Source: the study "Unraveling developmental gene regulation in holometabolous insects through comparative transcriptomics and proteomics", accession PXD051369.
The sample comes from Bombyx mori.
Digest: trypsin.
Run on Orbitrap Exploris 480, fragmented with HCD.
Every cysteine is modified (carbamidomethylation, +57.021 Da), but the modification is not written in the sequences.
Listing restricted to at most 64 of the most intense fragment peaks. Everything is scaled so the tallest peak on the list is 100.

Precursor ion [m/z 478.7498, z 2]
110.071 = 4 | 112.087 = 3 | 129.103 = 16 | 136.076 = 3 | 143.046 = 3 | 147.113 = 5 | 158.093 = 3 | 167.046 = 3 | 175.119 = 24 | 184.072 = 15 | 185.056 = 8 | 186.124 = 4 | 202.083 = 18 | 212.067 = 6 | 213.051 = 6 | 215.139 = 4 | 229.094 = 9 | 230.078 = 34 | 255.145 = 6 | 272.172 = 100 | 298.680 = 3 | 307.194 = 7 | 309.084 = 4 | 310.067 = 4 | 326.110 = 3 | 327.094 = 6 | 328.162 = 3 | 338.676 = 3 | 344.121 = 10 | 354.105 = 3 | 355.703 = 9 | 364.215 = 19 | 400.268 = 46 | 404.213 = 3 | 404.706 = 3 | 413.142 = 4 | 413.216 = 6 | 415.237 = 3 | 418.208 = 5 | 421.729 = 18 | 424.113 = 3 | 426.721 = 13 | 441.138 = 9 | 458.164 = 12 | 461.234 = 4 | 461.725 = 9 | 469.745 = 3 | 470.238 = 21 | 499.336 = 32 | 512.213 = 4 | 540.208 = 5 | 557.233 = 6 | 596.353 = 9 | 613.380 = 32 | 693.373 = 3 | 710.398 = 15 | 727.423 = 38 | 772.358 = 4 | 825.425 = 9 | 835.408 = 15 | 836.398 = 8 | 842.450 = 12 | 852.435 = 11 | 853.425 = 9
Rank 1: NDNNVKPR
Match confidence: 99%
Mass error: +1.6 ppm
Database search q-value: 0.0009
Measured neutral mass: 955.485 Da
Termini: one end was not made by the enzyme
Order not shown by the fragments: none
Peak labels: 175.119 y1, 272.172 y2, 400.268 y3, 499.336 y4, 613.380 y5, 307.194 y5^2, 727.423 y6, 364.215 y6^2, 842.450 y7, 421.729 y7^2, 230.078 b2, 344.121 b3, 458.164 b4, 557.233 b5, 158.093 y1-NH3, 255.145 y2-NH3, 596.353 y5-NH3, 298.680 y5-NH3^2, 710.398 y6-NH3, 355.703 y6-NH3^2, 825.425 y7-NH3, 413.216 y7-NH3^2, 212.067 b2-H2O, 213.051 b2-NH3, 326.110 b3-H2O, 327.094 b3-NH3, 441.138 b4-NH3, 540.208 b5-NH3, 202.083 a2, 469.745 precursor-H2O^2, 470.238 precursor-NH3^2, 229.094 internal NN, 328.162 internal NNV, 112.087 Imm-R-NH3